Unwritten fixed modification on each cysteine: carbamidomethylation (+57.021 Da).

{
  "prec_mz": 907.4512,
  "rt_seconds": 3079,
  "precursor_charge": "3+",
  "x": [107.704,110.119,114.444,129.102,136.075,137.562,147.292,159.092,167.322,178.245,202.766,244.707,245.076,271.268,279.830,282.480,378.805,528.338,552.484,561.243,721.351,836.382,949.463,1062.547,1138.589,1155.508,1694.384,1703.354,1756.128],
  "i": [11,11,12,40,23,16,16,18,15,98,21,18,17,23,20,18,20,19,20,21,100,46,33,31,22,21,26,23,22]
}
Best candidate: VKPLVDENGWEYEVLLDPNSEFK [60%]
Precursor neutral mass: 2719.332 Da
Labelled peaks: y6 at 721.351, y7 +D at 836.382, y8 +L at 949.463, y9 +L at 1062.547, b10 at 1138.589, y1-H2O at 129.102, imm Y at 136.075, imm W at 159.092

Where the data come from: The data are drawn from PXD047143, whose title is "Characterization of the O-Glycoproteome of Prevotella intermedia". The material is from Prevotella intermedia ATCC 25611 = DSM 20706. Experimental condition: strain: ATCC 25611. The digestion used trypsin. Tandem mass spectra were obtained on Orbitrap Fusion Lumos.